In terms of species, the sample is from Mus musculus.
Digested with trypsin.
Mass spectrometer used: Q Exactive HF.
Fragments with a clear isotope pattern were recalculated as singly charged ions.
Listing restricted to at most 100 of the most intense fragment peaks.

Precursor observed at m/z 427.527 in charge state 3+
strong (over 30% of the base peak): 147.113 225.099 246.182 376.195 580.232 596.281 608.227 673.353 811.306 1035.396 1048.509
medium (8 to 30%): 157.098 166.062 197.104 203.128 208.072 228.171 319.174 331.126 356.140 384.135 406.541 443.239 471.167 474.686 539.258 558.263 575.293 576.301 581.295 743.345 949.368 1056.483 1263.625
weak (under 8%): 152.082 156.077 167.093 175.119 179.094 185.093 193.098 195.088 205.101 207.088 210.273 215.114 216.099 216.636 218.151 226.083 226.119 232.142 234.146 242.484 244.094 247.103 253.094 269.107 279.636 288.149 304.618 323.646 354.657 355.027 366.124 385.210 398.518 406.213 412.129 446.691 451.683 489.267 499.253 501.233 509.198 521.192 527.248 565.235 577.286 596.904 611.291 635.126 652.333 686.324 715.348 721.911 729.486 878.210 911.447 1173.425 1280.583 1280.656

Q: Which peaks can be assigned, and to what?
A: y1 +K 147.113, y2 +V 246.182, y4 +QD 489.267, y5 +S 576.301, y6 +P 673.353, y9 +MDH 1056.483, y10+++ +H 398.518, b2 +SH 225.099, b3 +M 356.140, b4 +D 471.167, b5 +H 608.227, b5++ 304.618, b9 1035.396, y2-H2O 228.171, b2-H2O 207.088, b8-H2O++ 451.683, b9-H2O++ 509.198, a2 197.104, a5 580.232, internal-PS-CO 157.098, internal-PS 185.093, internal-SQ 216.099, internal-QD 244.094, internal-DH 253.094, internal-HM 269.107, internal-SQD 331.126, internal-HMD 384.135, internal-HMDH 521.192, internal-PSQDV 527.248

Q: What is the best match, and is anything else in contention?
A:
1. SHMDHPSQDVK (confidence 99%)